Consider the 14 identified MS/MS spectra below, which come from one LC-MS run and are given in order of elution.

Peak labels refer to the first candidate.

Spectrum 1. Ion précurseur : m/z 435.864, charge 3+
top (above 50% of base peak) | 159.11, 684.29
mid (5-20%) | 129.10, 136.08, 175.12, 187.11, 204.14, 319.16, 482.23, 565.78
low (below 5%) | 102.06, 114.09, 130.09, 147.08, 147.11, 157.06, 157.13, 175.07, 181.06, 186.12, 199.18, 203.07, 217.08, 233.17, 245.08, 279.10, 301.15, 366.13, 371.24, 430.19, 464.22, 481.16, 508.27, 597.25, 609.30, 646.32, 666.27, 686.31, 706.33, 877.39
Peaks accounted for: 102.06 immonium E, 129.10 y1-H2O, 130.09 y1-NH3, 147.11 y1, 217.08 a2, 245.08 b2, 371.24 y3-H2O, 430.19 precursor-NH3+++, 877.39 y7
Candidate: DEALEDEDNKK (confidence 90%)
Modified residues: none; Monoisotopic mass: 1304.5732 Da; Bond coverage: 3 of 10; Taxon: Homo sapiens
Probably co-isolated: SVSDYDGK/2 at m/z 435.70, with 187.11 b2, 204.14 y2, 319.16 y3, 482.23 y4, 597.25 y5, 684.29 y6

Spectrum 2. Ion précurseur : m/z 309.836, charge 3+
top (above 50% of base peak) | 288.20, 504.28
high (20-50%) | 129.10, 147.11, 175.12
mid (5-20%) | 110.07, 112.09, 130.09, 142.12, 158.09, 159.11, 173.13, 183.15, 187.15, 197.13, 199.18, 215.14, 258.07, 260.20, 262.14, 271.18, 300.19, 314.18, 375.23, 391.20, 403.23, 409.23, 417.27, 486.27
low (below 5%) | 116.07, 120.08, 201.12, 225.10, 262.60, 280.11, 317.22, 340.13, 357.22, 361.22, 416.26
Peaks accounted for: 110.07 immonium H, 129.10 y1-H2O, 130.09 y1-NH3, 147.11 y1, 260.20 y2, 340.13 b3, 357.22 y3-NH3, 391.20 b7++
Candidate: DSHITNLK (confidence 90%)
Modified residues: none; Monoisotopic mass: 926.4821 Da; Bond coverage: 3 of 7; Taxon: Homo sapiens

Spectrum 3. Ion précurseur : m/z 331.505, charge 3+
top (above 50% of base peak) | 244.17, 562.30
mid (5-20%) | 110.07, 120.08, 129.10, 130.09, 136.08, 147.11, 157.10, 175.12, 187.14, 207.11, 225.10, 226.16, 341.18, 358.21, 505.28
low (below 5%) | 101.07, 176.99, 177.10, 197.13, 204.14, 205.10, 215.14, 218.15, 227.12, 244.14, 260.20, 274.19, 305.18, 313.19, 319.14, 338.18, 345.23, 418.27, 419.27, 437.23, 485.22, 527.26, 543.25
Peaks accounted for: 110.07 immonium H, 136.08 immonium Y, 175.12 y1, 225.10 b2, 274.19 y2, 338.18 b3, 345.23 y3, 485.22 b4
Candidate: SHLM[Oxidation]YAVR (confidence 90%)
Modified residues: oxidation on M4; Monoisotopic mass: 991.4909 Da; Bond coverage: 6 of 7

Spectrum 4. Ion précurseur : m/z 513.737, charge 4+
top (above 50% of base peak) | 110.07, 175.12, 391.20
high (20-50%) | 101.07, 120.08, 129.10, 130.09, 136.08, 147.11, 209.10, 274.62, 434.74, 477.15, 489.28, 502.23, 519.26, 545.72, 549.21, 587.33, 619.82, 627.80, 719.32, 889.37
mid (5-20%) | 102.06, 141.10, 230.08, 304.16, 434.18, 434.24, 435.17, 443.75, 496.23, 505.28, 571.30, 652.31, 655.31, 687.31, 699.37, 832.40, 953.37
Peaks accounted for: 101.07 a1, 102.06 immonium E, 110.07 immonium H, 175.12 y1, 274.62 b5-H2O++, 304.16 y2, 391.20 y3, 434.18 b4-H2O, 435.17 b4-NH3, 502.23 y4-NH3, 519.26 y4, 545.72 y9++, 549.21 b5-NH3, 627.80 b12-NH3++, 655.31 y12-CH4SO++, 687.31 y12++, 719.32 b7-NH3, 832.40 b8-NH3, 889.37 y8-CH4SO, 953.37 y8
Candidate: QEGHNLGLLHGDM[Oxidation]DQSER (confidence 90%)
Modified residues: oxidation on M13; Monoisotopic mass: 2050.9127 Da; Bond coverage: 7 of 17; Taxon: Homo sapiens

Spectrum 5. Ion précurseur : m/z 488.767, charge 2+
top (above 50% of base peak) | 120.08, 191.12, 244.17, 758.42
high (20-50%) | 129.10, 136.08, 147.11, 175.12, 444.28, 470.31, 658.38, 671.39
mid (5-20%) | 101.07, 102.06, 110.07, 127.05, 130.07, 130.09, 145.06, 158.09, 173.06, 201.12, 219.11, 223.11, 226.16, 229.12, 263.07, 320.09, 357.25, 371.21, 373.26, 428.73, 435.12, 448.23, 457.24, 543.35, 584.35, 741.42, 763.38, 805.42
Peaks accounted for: 120.08 immonium F, 158.09 y1-NH3, 175.12 y1, 191.12 a2, 219.11 b2, 373.26 y3, 470.31 y4, 584.35 y5, 671.39 y6, 758.42 y7
Candidate: AFSSNPVVR (confidence 99%)
Modified residues: none; Monoisotopic mass: 975.5138 Da; Bond coverage: 6 of 8; Taxon: Homo sapiens
Probably co-isolated: GDM[Oxidation]DVSLPK/2 at m/z 489.24, with 147.11 y1, 173.06 b2, 244.17 y2, 320.09 b3, 357.25 y3, 435.12 b4, 444.28 y4, 543.35 y5, 658.38 y6, 805.42 y7

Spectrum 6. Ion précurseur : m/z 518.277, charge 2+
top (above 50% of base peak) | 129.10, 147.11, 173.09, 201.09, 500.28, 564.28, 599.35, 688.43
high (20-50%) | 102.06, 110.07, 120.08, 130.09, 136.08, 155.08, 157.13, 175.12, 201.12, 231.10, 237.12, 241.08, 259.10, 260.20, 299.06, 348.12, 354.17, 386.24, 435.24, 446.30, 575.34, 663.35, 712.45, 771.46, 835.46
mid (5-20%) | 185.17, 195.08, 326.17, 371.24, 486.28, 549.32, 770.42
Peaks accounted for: 102.06 immonium E, 129.10 y1-H2O, 130.09 y1-NH3, 147.11 y1, 173.09 a2, 201.09 b2, 260.20 y2, 348.12 b3, 446.30 y4, 486.28 precursor-CH4SO++, 575.34 y5, 688.43 y6, 771.46 y7-CH4SO, 835.46 y7
Candidate: AEM[Oxidation]LESVIK (confidence 99%)
Modified residues: oxidation on M3; Monoisotopic mass: 1034.5318 Da; Bond coverage: 6 of 8

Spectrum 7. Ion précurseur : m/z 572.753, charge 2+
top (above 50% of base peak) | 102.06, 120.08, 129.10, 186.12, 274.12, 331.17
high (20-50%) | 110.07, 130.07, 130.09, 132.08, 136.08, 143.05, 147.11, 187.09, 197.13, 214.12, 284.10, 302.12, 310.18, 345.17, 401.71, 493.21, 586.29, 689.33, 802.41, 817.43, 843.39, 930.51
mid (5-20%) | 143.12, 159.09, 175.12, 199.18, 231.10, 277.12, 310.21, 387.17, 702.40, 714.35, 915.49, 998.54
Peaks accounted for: 102.06 immonium E, 120.08 immonium F, 129.10 y1-H2O, 130.09 y1-NH3, 136.08 immonium Y, 147.11 y1, 159.09 immonium W, 274.12 a2, 284.10 b2-H2O, 302.12 b2, 310.18 y2, 586.29 y4, 714.35 y5, 843.39 y6
Candidate: DWEQFEYK (confidence 99%)
Modified residues: none; Monoisotopic mass: 1143.4873 Da; Bond coverage: 5 of 7; Taxon: Homo sapiens

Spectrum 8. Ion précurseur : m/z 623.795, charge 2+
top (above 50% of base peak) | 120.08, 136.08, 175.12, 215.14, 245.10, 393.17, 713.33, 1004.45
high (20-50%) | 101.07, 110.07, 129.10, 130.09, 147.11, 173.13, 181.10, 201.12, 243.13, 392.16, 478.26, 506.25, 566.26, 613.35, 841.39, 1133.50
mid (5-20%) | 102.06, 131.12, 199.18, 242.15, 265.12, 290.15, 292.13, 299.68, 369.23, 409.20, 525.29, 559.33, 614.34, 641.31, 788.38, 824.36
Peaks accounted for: 101.07 immonium Q, 102.06 immonium E, 120.08 immonium F, 136.08 immonium Y, 175.12 y1, 215.14 a2, 243.13 b2, 290.15 y2, 292.13 int(YQ), 566.26 y4, 713.33 y5, 824.36 y6-NH3, 841.39 y6, 1004.45 y7, 1133.50 y8
Candidate: IEYQFFEDR (confidence 99%)
Modified residues: none; Monoisotopic mass: 1245.5666 Da; Bond coverage: 7 of 8; Taxon: Homo sapiens

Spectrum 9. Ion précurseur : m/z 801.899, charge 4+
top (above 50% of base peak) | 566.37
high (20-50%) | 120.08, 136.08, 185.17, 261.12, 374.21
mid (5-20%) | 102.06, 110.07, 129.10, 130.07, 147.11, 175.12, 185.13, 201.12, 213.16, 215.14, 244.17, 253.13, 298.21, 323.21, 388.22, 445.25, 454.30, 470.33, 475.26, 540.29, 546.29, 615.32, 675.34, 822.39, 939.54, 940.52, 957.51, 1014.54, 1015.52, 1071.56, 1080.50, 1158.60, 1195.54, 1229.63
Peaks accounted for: 102.06 immonium E, 110.07 immonium H, 120.08 immonium F, 129.10 y1-H2O, 147.11 y1, 185.17 a2, 213.16 b2, 388.22 y4, 475.26 y5, 546.29 y6, 675.34 y7, 822.39 y8, 1080.50 y11, 1195.54 y12
Candidate: LVSQTGPVHAPIFTM[Oxidation]SVEVDGNSFEASGPSK (confidence 90%)
Modified residues: oxidation on M15; Monoisotopic mass: 3203.5445 Da; Bond coverage: 9 of 30; Taxon: Homo sapiens

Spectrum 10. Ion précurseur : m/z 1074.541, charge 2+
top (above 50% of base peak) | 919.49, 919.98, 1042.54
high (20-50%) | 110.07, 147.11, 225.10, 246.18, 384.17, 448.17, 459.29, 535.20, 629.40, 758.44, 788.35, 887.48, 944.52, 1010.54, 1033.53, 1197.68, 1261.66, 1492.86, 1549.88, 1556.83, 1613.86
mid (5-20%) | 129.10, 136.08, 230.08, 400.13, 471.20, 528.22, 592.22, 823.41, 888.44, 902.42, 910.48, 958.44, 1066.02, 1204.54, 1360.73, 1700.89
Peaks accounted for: 110.07 immonium H, 129.10 y1-H2O, 136.08 immonium Y, 147.11 y1, 225.10 int(HS), 246.18 y2, 384.17 b3-CH4SO, 448.17 b3, 459.29 y4, 528.22 b5-CH4SO, 535.20 b4, 592.22 b5, 629.40 y6, 758.44 y7, 788.35 b7, 823.41 b8-CH4SO, 902.42 b16++, 910.48 y17-H2O++, 919.49 y17++, 944.52 y8, 958.44 b9, 1042.54 precursor-CH4SO++, 1066.02 precursor-NH3++, 1204.54 b11, 1261.66 y11, 1360.73 y12, 1492.86 y14-CH4SO, 1549.88 y15-CH4SO, 1556.83 y14, 1613.86 y15, 1700.89 y16
Candidate: YM[Oxidation]HSGPVVAM[Oxidation]VWEGLNVVK (confidence 99%)
Modified residues: oxidation on M2 and oxidation on M10; Monoisotopic mass: 2147.0544 Da; Bond coverage: 14 of 18

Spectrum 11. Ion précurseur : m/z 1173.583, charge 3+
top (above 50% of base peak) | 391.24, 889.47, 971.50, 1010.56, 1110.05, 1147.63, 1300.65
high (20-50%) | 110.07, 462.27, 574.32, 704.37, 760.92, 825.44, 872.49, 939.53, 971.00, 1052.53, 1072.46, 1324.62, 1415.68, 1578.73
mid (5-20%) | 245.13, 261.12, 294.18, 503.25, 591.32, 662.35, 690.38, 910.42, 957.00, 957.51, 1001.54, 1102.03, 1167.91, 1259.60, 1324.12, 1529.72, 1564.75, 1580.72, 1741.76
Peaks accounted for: 110.07 immonium H, 245.13 int(PF), 261.12 int(PY), 294.18 y2, 391.24 y3, 462.27 y4, 503.25 int(PYLE), 574.32 b10++, 591.32 y5, 662.35 y6, 704.37 b12++, 760.92 b13++, 825.44 b14++, 872.49 y8, 889.47 b15++, 939.53 b8, 971.00 b16++, 971.50 b16++ 13C, 1001.54 y9, 1010.56 b9, 1052.53 b17++, 1110.05 b18++, 1147.63 b10, 1167.91 precursor-NH3+++, 1259.60 b21++, 1300.65 y12, 1324.12 b22++, 1324.62 b22++ 13C, 1415.68 y13, 1564.75 b27++, 1578.73 y14
Candidate: RIEVEQALAHPYLEQYYDPSDEPIAEAPFK (confidence 99%)
Modified residues: none; Monoisotopic mass: 3517.7042 Da; Bond coverage: 17 of 29; Taxon: Homo sapiens

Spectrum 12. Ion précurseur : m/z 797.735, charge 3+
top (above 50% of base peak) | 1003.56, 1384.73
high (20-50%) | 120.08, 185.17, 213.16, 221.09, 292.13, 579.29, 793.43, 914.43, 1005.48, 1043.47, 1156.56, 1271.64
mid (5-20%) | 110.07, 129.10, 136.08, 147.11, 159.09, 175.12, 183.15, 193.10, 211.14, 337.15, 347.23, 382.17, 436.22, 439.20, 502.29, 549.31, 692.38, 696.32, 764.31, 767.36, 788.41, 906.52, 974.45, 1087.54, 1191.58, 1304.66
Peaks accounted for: 129.10 y1-H2O, 136.08 immonium Y, 147.11 y1, 347.23 y3, 764.31 b6, 974.45 b8, 1005.48 y9, 1087.54 b9, 1191.58 y11, 1304.66 y12
Candidate: EYNEVEPIILSVGEEDEVSIK (confidence 90%)
Modified residues: none; Monoisotopic mass: 2390.1741 Da; Bond coverage: 7 of 20; Taxon: Homo sapiens
Probably co-isolated: GYAFIEFASFEDAK/2 at m/z 797.87, with 221.09 b2, 292.13 b3, 439.20 b4, 696.32 y6, 767.36 y7, 914.43 y8, 1043.47 y9, 1156.56 y10

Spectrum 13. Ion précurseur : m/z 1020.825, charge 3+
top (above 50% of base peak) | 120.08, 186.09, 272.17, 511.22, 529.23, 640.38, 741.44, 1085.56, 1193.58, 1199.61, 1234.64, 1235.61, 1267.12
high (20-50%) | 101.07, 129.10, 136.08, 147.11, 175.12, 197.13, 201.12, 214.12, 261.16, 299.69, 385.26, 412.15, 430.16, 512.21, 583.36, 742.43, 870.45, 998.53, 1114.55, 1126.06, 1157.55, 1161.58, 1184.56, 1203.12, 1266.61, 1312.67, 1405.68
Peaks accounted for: 101.07 immonium Q, 120.08 immonium F, 175.12 y1, 186.09 int(AN), 214.12 int(NV), 272.17 y2, 385.26 y3, 412.15 b4-H2O, 430.16 b4, 511.22 b5-H2O, 512.21 b5-NH3, 529.23 b5, 583.36 y5, 640.38 y6, 741.44 y7, 870.45 y8, 998.53 y9, 1085.56 y10, 1157.55 y21++, 1184.56 y22-NH3++, 1199.61 y11, 1266.61 y23++, 1267.12 y23++ 13C, 1312.67 y12
Candidate: EDANVFASAM[Oxidation]M[Oxidation]HALEVLNSQETGPTLPR (confidence 99%)
Modified residues: oxidation on M10 and oxidation on M11; Monoisotopic mass: 3059.4328 Da; Bond coverage: 14 of 27; Taxon: Homo sapiens

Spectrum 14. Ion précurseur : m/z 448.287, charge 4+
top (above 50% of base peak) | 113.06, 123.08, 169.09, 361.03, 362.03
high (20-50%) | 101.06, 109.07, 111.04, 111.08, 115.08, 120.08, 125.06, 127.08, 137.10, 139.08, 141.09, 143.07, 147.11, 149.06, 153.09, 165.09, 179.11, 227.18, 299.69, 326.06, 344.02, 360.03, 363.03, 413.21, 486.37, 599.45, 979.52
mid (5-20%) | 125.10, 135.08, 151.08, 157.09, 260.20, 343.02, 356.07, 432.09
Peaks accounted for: 147.11 y1, 260.20 y2, 486.37 y4, 599.45 y5, 979.52 b10
Candidate: LTGDLSHLAAIVILLLK (confidence 90%)
Modified residues: none; Monoisotopic mass: 1789.1077 Da; Bond coverage: 5 of 16; Taxon: Homo sapiens

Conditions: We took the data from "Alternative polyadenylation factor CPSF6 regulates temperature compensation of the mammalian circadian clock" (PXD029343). Sampled organism(s): Homo sapiens. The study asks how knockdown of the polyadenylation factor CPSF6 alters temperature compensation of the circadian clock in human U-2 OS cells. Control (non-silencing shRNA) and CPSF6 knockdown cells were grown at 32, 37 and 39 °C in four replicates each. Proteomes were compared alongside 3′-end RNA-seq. The peptides result from digestion with trypsin. Precursors were fragmented using HCD; instrument: Q Exactive HF.